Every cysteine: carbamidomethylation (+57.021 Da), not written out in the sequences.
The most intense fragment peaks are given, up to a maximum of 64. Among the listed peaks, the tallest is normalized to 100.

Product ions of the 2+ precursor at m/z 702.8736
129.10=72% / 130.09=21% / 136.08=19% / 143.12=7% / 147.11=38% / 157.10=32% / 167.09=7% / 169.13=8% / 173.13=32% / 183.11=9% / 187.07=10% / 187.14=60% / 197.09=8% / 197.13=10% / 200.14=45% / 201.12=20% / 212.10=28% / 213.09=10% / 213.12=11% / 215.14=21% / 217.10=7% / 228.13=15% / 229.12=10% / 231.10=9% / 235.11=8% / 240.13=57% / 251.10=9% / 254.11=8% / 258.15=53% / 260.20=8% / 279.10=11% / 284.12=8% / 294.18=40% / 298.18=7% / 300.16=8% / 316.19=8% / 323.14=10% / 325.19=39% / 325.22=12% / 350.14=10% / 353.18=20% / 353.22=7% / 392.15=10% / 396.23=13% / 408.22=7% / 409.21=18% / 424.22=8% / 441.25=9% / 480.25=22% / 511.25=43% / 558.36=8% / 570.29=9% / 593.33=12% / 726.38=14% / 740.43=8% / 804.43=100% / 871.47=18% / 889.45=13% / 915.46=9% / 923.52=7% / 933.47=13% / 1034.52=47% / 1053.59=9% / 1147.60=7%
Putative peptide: GVTITEPNLADFK
Confidence: 0.99
Modified residues: none
Monoisotopic mass: 1403.7296 Da
Precursor mass error: +2.1 ppm
Explained intensity: 76%
Bond coverage: 10 of 12
From protein: Sialic acid-binding periplasmic protein SiaP (siaP, D5RBC6)
Precursor neutral mass: 1403.733 Da
Labelled peaks:
- 129.10: a2
- 130.09: y1-NH3
- 147.11: y1
- 157.10: b2
- 173.13: internal VT-CO
- 183.11: internal VT-H2O
- 187.07: internal AD
- 187.14: internal TI-CO
- 197.13: internal TI-H2O
- 200.14: internal NL-CO
- 201.12: internal VT
- 212.10: internal PN
- 213.09: internal TE-H2O
- 215.14: internal TI
- 228.13: internal NL
- 231.10: internal TE
- 240.13: b3-H2O
- 258.15: b3
- 294.18: y2
- 298.18: internal TIT-H2O
- 300.16: internal LAD
- 316.19: internal TIT
- 325.19: internal PNL
- 353.22: b4-H2O
- 396.23: internal PNLA
- 409.21: y3
- 480.25: y4
- 511.25: internal PNLAD
- 593.33: y5
- 804.43: y7
- 915.46: y8-H2O
- 933.47: y8
- 1034.52: y9
- 1147.60: y10
Another precursor seems to contribute: FNQQYGVEFFK, 2+, precursor 703.84. Ions: y3 441.25, y4 570.29, y6 726.38, y7 889.45

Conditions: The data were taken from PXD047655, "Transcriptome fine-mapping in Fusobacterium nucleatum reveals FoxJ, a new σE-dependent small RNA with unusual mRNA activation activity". Organism: Fusobacterium nucleatum subsp. nucleatum ATCC 23726. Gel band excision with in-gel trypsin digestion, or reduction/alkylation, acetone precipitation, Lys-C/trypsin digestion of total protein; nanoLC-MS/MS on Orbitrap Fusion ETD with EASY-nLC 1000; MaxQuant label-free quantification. Experimental condition: strain: ATCC 23726; material: cells; genome: NZ_CP028109.1. The protease here was trypsin. Instrument = Orbitrap Fusion; fragmentation = HCD.